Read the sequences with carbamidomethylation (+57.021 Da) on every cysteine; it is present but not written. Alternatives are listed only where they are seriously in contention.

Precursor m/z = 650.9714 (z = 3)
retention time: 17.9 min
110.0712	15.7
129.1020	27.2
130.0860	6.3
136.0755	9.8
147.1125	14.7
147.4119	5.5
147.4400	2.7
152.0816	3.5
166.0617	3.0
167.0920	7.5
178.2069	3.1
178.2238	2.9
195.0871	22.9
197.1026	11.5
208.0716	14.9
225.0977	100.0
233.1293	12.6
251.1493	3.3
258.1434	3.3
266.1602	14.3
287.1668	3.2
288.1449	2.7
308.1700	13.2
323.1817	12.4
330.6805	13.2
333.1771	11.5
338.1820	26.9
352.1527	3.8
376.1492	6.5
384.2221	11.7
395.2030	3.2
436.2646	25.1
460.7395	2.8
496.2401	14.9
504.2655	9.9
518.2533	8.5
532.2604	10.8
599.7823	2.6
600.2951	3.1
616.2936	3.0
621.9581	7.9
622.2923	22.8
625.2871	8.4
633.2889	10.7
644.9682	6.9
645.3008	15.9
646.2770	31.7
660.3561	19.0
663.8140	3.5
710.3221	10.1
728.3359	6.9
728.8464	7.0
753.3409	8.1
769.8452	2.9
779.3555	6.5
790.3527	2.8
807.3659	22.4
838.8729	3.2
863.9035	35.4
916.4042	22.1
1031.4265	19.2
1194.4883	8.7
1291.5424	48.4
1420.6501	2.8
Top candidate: SHLGHKPYDYQEYGEK
Match probability: 99%
PTMs: none; Theoretical neutral mass: 1949.8908 Da; Explained intensity: 85%; Backbone bonds with an ion: 14 of 15; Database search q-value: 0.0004; Neutral mass: 1949.892 Da
What each peak is: imm(H) (110.0712) | y1-H2O (129.1020) | y1-NH3 (130.0860) | imm(Y) (136.0755) | y1 (147.1125) | y3++ (167.0920) | int(GH) (195.0871) | a2 (197.1026) | b2 (225.0977) | int(HL) (251.1493) | y2-H2O (258.1434) | int(HK) (266.1602) | int(HLG) (308.1700) | int(GHK) (323.1817) | b6++ (330.6805) | y3 (333.1771) | b3 (338.1820) | int(PYD) (376.1492) | b4 (395.2030) | int(LGHK) (436.2646) | b8++ (460.7395) | y4 (496.2401) | a5 (504.2655) | b9++ (518.2533) | b5 (532.2604) | b10++ (599.7823) | y15+++ (621.9581) | y5 (625.2871) | precursor-H2O+++ (644.9682) | precursor-NH3+++ (645.3008) | y10++ (646.2770) | b6 (660.3561) | b11++ (663.8140) | y11++ (710.3221) | b12++ (728.3359) | b12++ isotope (728.8464) | y6 (753.3409) | y12-H2O++ (769.8452) | y13++ (807.3659) | y14++ (863.9035) | y7 (916.4042) | y8 (1031.4265) | y9 (1194.4883) | y10 (1291.5424)

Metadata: Conditions of this sample: run type: standard; material: synthetic tryptic peptide pool. Spectra from Orbitrap Fusion ETD, fragmentation method HCD. These are synthetic peptides, not a digest.